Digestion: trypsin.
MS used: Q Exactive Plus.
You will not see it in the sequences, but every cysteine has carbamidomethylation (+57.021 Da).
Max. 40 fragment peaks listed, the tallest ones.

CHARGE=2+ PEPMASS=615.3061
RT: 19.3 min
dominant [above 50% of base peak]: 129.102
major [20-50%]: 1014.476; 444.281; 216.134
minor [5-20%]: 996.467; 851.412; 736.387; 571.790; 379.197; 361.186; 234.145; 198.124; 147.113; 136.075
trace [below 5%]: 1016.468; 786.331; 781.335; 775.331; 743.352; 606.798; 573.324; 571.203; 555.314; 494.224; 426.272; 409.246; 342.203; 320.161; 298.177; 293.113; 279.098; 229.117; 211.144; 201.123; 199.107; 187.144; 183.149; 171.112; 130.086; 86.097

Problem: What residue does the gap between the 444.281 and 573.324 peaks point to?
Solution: Difference 129.043, in line with glutamate (E) (residue mass 129.043).

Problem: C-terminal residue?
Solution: Lysine, K.

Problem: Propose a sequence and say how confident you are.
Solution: SKYDYEPLSK
Conf.: 99%

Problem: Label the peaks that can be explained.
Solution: 147.113: y1, 234.145: y2, 444.281: y4, 573.324: y5, 736.387: y6, 851.412: y7, 1014.476: y8, 571.790: y9(2+), 216.134: b2, 379.197: b3, 494.224: b4, 786.331: b6, 996.467: b8, 129.102: y1-H2O, 130.086: y1-NH3, 426.272: y4-H2O, 555.314: y5-H2O, 198.124: b2-H2O, 199.107: b2-NH3, 361.186: b3-H2O, 606.798: p-NH3(2+), 183.149: int PL-CO, 201.123: int LS, 211.144: int PL, 279.098: int YD, 293.113: int YE, 298.177: int PLS, 571.203: int YDYE, 86.097: immonium L/I, 136.075: immonium Y